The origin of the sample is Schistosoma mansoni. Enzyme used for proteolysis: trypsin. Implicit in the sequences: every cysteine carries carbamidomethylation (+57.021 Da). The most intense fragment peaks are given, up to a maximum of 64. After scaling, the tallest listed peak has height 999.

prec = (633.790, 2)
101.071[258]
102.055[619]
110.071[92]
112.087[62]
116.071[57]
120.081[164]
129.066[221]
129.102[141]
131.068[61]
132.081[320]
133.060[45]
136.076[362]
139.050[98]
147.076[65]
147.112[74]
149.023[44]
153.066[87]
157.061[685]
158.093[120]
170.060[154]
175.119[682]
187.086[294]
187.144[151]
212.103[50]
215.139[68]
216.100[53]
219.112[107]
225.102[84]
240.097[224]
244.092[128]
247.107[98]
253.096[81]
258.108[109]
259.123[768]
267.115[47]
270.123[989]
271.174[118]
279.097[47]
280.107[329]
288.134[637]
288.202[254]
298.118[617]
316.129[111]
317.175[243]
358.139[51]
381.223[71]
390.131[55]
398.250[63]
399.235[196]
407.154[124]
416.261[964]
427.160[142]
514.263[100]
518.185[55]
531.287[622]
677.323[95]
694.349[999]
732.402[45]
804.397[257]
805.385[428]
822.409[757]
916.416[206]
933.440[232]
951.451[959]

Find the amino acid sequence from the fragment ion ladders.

At charge 2+, a precursor m/z of 633.790 gives a neutral mass of 1265.565 Da.

y series read C-terminus first; origin at water plus a proton (19.018):
y1 175.119: +156.101 = R
y2 288.202: +113.083 = L/I
y3 416.261: +128.059 = Q
y4 531.287: +115.026 = D
y5 694.349: +163.062 = Y
y6 822.409: +128.060 = Q
y7 951.451: +129.042 = E
From the last y ion up to MH+: 315.12 = possibly E + W

So far the sequence reads {315.12}EQYDQLR, with masses in place of the unread parts. L is written for L/I.

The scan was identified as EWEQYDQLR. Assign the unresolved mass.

315.12: EW, 315.122 by calculation
Whole peptide: calculated 1265.568 Da, measured 1265.565.

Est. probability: 99%
Fragment annotation:
101.07 immonium Q
102.06 a1
112.09 immonium R-NH3
136.08 immonium Y
158.09 y1-NH3
175.12 y1
240.10 internal EQ-H2O
244.09 internal DQ
258.11 internal EQ
271.17 y2-NH3
279.10 internal YD
288.13 a2
288.20 y2
298.12 b2-H2O
316.13 b2
398.25 y3-H2O
399.24 y3-NH3
407.15 internal QYD
416.26 y3
427.16 b3-H2O
514.26 y4-NH3
531.29 y4
677.32 y5-NH3
694.35 y5
804.40 y6-H2O
805.39 y6-NH3
822.41 y6
933.44 y7-H2O
951.45 y7